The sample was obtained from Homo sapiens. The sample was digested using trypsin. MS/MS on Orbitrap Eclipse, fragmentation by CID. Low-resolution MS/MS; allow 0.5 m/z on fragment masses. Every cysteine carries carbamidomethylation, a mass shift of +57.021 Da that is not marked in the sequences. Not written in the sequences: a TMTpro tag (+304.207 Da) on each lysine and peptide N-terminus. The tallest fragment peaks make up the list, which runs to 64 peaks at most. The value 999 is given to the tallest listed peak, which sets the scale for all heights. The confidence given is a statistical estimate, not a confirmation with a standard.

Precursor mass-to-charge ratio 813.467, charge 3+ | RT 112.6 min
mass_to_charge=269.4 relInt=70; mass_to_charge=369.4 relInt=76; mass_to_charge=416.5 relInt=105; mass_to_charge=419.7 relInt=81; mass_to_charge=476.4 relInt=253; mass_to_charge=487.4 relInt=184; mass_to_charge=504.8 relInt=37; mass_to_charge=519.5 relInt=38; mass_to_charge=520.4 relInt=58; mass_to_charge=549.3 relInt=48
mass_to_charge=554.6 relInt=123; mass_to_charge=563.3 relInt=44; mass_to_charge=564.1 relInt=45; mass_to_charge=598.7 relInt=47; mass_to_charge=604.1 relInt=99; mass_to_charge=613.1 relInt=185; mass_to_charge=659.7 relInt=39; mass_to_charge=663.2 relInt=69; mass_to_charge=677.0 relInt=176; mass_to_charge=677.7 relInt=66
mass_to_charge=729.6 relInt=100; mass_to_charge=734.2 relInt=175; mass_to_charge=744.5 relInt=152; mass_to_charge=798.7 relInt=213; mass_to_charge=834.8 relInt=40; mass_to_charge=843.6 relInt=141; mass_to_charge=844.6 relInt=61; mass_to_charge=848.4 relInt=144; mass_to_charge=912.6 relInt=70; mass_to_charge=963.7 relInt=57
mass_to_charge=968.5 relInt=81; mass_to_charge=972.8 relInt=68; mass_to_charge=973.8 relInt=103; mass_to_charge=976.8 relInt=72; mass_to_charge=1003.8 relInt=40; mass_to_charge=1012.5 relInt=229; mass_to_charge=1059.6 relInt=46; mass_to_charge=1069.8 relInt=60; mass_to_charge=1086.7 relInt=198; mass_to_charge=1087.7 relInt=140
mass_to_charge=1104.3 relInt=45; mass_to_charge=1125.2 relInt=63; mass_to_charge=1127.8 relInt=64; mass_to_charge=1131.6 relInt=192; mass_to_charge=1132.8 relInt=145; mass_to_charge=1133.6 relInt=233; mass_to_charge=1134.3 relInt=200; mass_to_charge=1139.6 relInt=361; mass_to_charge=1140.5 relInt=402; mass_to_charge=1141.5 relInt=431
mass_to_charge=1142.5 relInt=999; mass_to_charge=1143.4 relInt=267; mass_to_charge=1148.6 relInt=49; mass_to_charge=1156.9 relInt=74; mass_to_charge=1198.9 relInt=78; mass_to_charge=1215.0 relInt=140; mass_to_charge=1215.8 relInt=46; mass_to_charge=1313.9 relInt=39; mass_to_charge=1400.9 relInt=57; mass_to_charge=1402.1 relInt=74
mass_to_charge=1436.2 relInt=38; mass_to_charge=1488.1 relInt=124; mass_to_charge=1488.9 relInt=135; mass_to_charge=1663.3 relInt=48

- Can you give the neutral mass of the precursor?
  The m/z less the proton mass (1.00728), all multiplied by 3, is 2437.379 Da.

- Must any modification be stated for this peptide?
  None.

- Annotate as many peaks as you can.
  416.5 -> y3 +LQR; 487.4 -> y4 +A; 843.6 -> y7 +VQE; 972.8 -> y8 +E; 1086.7 -> y9 +N; 1215.0 -> y10 +Q; 1313.9 -> y11 +V; 1400.9 -> y12 +S; 1488.1 -> y13 +S; 369.4 -> b1++ +K; 419.7 -> b2++ +T; 476.4 -> b3++ +L; 613.1 -> b6++ +SSV; 677.0 -> b7++ +Q; 734.2 -> b8++ +N; 798.7 -> b9++ +E; 848.4 -> b10++ +V; 976.8 -> b12++ +QE; 1012.5 -> b13++ +A; 1069.8 -> y9-NH3; 744.5 -> y6 or y13++; 844.6 -> y7 isotope; 1087.7 -> y9 isotope; 1215.8 -> y10 isotope; 1488.9 -> y13 isotope

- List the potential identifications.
  KTLSSVQNEVQEALQR
Estimated confidence: 0.99

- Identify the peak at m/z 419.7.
  The peak at m/z 419.7 belongs to b2++, i.e. the first 2 residues (KT), charge 2+.

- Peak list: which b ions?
  b1, b2, b3, b6, b7, b8, b9, b10, b12 and b13.

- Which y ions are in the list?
  y3, y4, y7, y8, y9, y10, y11, y12 and y13.